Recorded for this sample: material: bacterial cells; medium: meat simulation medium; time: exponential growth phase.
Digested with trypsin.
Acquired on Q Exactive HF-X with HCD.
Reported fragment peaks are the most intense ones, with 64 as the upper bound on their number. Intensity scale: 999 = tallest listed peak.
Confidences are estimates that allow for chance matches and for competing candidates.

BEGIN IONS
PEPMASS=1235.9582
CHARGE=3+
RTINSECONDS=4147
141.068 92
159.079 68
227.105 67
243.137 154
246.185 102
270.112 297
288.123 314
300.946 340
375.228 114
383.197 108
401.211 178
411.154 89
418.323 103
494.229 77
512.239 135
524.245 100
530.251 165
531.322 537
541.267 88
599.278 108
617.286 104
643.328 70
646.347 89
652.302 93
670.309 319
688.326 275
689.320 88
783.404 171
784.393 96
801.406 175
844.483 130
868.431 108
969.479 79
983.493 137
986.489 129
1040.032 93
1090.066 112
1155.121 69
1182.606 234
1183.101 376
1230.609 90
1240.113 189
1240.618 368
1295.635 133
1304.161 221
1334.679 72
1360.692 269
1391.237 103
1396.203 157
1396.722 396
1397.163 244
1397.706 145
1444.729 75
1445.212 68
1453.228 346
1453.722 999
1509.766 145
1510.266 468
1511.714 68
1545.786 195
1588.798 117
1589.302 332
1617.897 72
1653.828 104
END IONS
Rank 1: GTELESAINALQDGEVLMVENTRFEDVVDGVEVK (firm, 99%)
Mods: none | Calculated mass: 3704.8091 Da | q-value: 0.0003 | Source protein: Phosphoglycerate kinase (pgk, A0A9Q3SV66) | Neutral mass: 3704.853 Da
Ions assigned: y26(2+) iso1 at 1453.722 | y5 at 531.322 | y27(2+) iso1 at 1510.266 | y21(2+) iso1 at 1183.101 | y22(2+) iso1 at 1240.618 | y26(2+) at 1453.228 | y29(2+) iso1 at 1589.302 | b7-H2O at 670.309 | b3 at 288.123 | b3-H2O at 270.112 | b7 at 688.326 | y24(2+) at 1360.692 | y21(2+) at 1182.606 | y23(2+) at 1304.161 | y22(2+) at 1240.113 | b4 at 401.211 | b8 at 801.406 | b8-H2O at 783.404 | b5 at 530.251 | y25(2+) at 1396.203 | internal EL at 243.137 | y27(2+) at 1509.766 | y17(2+) at 983.493 | b5-H2O at 512.239 | y23-NH3(2+) at 1295.635 | y8 at 844.483 | b10 at 986.489 | y29(2+) at 1588.798 | y3 at 375.228 | b4-H2O at 383.197 | y15(2+) at 868.431 | b6-H2O at 599.278 | b6 at 617.286 | y2 at 246.185 | y18(2+) at 1040.032 | b2-H2O at 141.068 | y6 at 646.347 | b10-NH3 at 969.479 | y26-NH3(2+) at 1444.729 | b2 at 159.079 | b15-NH3 at 1511.714